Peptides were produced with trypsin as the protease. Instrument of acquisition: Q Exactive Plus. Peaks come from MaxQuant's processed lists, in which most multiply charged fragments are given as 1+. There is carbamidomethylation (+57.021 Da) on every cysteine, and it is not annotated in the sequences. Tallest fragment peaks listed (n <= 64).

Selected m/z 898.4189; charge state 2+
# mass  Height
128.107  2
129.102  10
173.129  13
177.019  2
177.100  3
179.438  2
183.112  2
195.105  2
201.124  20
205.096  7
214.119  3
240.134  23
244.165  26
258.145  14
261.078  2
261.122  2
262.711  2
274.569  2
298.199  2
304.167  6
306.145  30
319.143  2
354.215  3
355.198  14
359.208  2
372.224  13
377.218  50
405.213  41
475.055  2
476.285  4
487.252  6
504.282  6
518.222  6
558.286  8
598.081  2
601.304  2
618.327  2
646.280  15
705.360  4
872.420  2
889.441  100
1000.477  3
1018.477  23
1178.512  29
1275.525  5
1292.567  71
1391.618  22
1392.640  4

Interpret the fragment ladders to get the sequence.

The precursor sits at m/z 898.4189 with charge 2+, so the neutral mass is 1794.823 Da.

For the y series, read from the C-terminus and start from water plus a proton (19.018):
y2 244.165: +225.147 = a gap consistent with K + P
y3 372.224: +128.059 = Q
y4 487.252: +115.028 = D
y5 558.286: +71.034 = A
y6 705.360: +147.074 = F
y8 889.441: +184.081 = a gap consistent with P + S
y9 1018.477: +129.036 = E
y10 1178.512: +160.035 = C(+57.02)
y11 1292.567: +114.055 = N
y12 1391.618: +99.051 = V
Subtracting the last y ion from MH+: 404.21 = a gap that this step does not resolve

For the b series, read from the N-terminus and start from a proton (1.007):
b2 201.124: +200.117 = a gap consistent with L/I + S, or T + V
b3 258.145: +57.021 = G
b4 405.213: +147.068 = F
b5 504.282: +99.069 = V
b6 618.327: +114.045 = N

Together the steps give [200.117]GFVNCE[184.081]FADQ[225.147], with each open stretch written as its mass.

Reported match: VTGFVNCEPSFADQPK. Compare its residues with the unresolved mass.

The gap of 200.117 is VT, calculated 200.116.
The gap of 184.081 is PS, calculated 184.085.
The gap of 225.147 is PK, calculated 225.148.
Its calculated mass is 1794.825 Da, and the precursor gives 1794.823.

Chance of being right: 99%
Labelled peaks: 244.165 = y2, 372.224 = y3, 487.252 = y4, 558.286 = y5, 705.360 = y6, 889.441 = y8, 1018.477 = y9, 1178.512 = y10, 1292.567 = y11, 1391.618 = y12, 201.124 = b2, 258.145 = b3, 405.213 = b4, 504.282 = b5, 618.327 = b6, 129.102 = y1-18, 354.215 = y3-18, 355.198 = y3-17, 872.420 = y8-17, 1000.477 = y9-18, 1275.525 = y11-17, 183.112 = b2-18, 240.134 = b3-18, 601.304 = b6-17, 173.129 = a2, 377.218 = a4, 476.285 = a5, 177.100 = internal-GF-28, 205.096 = internal-GF, 214.119 = internal-VN, 304.167 = internal-GFV, 306.145 = internal-TGF, 518.222 = internal-PSFAD, 646.280 = internal-PSFADQ